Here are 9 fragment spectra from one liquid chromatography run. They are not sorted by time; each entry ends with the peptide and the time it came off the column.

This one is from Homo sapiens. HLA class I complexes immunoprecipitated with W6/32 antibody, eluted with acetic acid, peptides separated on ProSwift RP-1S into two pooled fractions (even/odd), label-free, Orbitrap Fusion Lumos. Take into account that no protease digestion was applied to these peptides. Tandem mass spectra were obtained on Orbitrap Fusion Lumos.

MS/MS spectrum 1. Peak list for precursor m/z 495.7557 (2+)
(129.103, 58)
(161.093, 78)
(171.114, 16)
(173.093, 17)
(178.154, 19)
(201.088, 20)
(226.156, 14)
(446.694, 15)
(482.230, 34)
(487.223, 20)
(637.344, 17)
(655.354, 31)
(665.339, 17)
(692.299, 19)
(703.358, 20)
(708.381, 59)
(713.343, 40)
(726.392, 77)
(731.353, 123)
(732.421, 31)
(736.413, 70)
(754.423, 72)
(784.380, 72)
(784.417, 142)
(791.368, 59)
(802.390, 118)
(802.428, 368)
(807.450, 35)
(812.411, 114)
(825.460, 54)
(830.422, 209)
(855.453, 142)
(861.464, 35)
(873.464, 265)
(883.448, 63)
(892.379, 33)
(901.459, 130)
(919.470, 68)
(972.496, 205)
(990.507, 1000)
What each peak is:
161.093 → y2
732.421 → y7
861.464 → y8
731.353 → b6
830.422 → b7
901.459 → b8
713.343 → b6-H2O
812.411 → b7-H2O
883.448 → b8-H2O
703.358 → a6
802.428 → a7
873.464 → a8
990.507 → precursor
Candidate: EERKGMVAA
Conf.: high
tR = 25.9 min

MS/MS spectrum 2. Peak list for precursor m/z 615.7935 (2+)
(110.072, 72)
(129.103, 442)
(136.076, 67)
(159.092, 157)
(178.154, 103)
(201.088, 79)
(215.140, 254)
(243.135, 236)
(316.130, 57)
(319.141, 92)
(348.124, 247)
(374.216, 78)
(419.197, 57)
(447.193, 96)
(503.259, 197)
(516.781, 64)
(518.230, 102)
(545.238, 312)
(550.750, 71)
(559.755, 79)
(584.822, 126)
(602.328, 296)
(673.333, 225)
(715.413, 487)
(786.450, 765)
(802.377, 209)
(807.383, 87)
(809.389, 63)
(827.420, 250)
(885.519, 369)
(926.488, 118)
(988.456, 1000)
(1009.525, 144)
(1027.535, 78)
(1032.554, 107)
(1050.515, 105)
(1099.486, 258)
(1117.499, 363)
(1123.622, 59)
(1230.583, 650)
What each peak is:
319.141 → y2
545.238 → y4
673.333 → y5
802.377 → y6
988.456 → y7
1117.499 → y8
243.135 → b2
1099.486 → y8-H2O
215.140 → a2
1230.583 → precursor
110.072 → Imm-H
136.076 → Imm-Y
159.092 → Imm-W
Candidate: IEWEKPEHY
Conf.: high
tR = 44.2 min

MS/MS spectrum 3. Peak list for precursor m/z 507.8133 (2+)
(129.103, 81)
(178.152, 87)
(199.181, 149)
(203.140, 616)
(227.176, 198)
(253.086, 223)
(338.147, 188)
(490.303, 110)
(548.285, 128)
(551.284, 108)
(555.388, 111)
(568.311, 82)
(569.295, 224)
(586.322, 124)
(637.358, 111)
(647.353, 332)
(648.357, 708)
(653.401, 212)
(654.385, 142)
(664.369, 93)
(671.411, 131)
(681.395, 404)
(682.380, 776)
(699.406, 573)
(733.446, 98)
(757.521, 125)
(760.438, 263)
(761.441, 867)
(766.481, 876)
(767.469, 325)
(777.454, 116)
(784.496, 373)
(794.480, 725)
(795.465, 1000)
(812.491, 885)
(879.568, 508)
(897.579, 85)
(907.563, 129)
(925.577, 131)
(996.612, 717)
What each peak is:
203.140 → y2
757.521 → y7
586.322 → b5
699.406 → b6
812.491 → b7
925.577 → b8
568.311 → b5-H2O
569.295 → b5-NH3
681.395 → b6-H2O
682.380 → b6-NH3
794.480 → b7-H2O
795.465 → b7-NH3
907.563 → b8-H2O
671.411 → a6
784.496 → a7
897.579 → a8
199.181 → internal-LI-CO
227.176 → internal-LI
Candidate: QESKLIILA
Conf.: high
tR = 60.3 min

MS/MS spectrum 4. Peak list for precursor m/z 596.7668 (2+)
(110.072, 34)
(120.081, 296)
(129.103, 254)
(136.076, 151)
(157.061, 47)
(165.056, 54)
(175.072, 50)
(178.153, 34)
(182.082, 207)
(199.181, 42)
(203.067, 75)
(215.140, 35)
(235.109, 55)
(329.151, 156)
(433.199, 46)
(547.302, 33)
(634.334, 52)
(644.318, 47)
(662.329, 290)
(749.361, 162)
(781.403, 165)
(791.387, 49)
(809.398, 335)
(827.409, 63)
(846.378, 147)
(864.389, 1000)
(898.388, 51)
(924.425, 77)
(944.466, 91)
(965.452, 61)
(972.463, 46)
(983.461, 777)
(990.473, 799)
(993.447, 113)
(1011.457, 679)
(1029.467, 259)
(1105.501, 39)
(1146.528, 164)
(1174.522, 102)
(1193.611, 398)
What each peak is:
182.082 → y1
329.151 → y2
990.473 → y7
1105.501 → y8
203.067 → b2
634.334 → b5
749.361 → b6
864.389 → b7
1011.457 → b8
972.463 → y7-H2O
846.378 → b7-H2O
993.447 → b8-H2O
175.072 → a2
983.461 → a8
547.302 → internal-DFRK
120.081 → Imm-F
136.076 → Imm-Y
Candidate: SDFRKDDFY
Conf.: high
tR = 45.2 min

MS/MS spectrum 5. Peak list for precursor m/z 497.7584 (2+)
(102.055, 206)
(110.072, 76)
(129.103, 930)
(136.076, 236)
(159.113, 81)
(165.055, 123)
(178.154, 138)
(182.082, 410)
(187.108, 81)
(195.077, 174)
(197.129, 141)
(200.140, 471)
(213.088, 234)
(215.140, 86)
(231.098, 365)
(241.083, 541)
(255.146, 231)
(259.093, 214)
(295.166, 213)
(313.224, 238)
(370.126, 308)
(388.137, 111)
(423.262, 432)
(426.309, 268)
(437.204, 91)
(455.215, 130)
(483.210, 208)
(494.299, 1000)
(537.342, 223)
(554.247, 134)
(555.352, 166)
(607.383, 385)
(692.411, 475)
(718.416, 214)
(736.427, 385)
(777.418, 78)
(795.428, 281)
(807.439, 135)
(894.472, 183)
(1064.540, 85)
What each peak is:
182.082 → y1
295.166 → y2
423.262 → y3
494.299 → y4
607.383 → y5
736.427 → y6
259.093 → b2
388.137 → b3
718.416 → y6-H2O
241.083 → b2-H2O
370.126 → b3-H2O
483.210 → b4-H2O
554.247 → b5-H2O
795.428 → b7-H2O
102.055 → a1
231.098 → a2
200.140 → internal-AK
313.224 → internal-IAK
426.309 → internal-IAKL
136.076 → Imm-Y
Candidate: EEEIAKLY
Conf.: high
tR = 55.0 min

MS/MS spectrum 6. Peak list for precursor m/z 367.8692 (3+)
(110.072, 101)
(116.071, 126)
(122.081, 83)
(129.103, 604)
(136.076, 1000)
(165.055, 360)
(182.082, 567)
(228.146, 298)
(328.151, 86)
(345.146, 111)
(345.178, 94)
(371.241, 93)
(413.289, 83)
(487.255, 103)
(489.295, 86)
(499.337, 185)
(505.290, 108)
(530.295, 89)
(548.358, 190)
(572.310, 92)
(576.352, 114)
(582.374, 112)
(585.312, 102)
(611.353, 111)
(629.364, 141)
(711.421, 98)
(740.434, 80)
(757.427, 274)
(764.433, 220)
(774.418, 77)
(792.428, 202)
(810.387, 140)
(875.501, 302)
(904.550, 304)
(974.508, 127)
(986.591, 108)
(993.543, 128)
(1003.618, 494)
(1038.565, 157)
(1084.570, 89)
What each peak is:
182.082 → y1
345.146 → y2
572.310 → y4
757.427 → y6
487.255 → y8++
345.178 → b3
530.295 → b5
328.151 → b3-NH3
740.434 → b7-NH3
413.289 → internal-GKKV
136.076 → Imm-Y
Candidate: KTDGKKVYY
Conf.: high
tR = 25.6 min

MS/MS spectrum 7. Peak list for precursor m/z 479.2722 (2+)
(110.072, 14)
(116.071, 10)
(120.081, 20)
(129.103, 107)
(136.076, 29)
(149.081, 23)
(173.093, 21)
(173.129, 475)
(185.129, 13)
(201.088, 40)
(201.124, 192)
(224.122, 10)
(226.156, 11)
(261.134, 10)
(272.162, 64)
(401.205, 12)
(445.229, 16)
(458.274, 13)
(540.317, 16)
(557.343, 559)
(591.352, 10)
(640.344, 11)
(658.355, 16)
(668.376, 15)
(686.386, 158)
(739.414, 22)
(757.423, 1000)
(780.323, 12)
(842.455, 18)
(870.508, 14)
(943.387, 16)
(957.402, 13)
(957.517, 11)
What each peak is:
557.343 → y5
686.386 → y6
757.423 → y7
870.508 → y8
201.124 → b2
272.162 → b3
401.205 → b4
540.317 → y5-NH3
668.376 → y6-H2O
739.414 → y7-H2O
173.129 → a2
173.093 → internal-AE-CO
185.129 → internal-LA
201.088 → internal-AE
Candidate: SLAEPRVSV
Conf.: high
tR = 48.3 min

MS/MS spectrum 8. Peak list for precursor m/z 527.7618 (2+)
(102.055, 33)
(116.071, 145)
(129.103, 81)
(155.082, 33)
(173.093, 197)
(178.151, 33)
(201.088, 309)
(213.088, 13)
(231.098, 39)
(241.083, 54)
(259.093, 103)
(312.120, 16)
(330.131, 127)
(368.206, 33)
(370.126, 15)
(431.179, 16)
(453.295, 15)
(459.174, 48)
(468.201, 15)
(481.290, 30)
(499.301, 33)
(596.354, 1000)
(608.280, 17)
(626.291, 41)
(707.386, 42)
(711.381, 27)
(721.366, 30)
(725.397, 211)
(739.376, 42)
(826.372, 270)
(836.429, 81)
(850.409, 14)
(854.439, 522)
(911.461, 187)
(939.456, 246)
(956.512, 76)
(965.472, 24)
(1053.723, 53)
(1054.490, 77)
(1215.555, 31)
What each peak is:
116.071 → y1
499.301 → y4
596.354 → y5
725.397 → y6
854.439 → y7
201.088 → b2
330.131 → b3
459.174 → b4
826.372 → b7
939.456 → b8
481.290 → y4-H2O
707.386 → y6-H2O
836.429 → y7-H2O
965.472 → y8-H2O
312.120 → b3-H2O
173.093 → a2
431.179 → a4
911.461 → a8
231.098 → internal-EE-CO
241.083 → internal-EE-H2O
259.093 → internal-EE
368.206 → internal-PNR
102.055 → Imm-E
Candidate: AEEEPNRIP
Conf.: high
tR = 37.4 min

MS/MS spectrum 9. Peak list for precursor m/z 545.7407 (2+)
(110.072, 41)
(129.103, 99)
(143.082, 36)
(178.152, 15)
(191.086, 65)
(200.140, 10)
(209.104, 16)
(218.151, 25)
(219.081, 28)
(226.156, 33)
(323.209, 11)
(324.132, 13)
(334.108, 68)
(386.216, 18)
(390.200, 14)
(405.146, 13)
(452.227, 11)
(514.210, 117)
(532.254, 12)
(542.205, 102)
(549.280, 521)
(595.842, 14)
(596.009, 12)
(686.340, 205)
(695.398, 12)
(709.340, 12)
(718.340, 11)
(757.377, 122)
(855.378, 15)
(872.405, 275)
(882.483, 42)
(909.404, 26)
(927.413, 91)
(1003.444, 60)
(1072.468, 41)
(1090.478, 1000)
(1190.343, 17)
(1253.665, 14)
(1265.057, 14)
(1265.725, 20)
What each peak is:
452.227 → y3
549.280 → y4
686.340 → y5
757.377 → y6
872.405 → y7
1003.444 → y8
219.081 → b2
334.108 → b3
405.146 → b4
542.205 → b5
909.404 → b8
532.254 → y4-NH3
855.378 → y7-NH3
191.086 → a2
514.210 → a5
1090.478 → precursor
209.104 → internal-AH
324.132 → internal-DAH
110.072 → Imm-H
Candidate: SMDAHPNRY
Conf.: high
tR = 27.7 min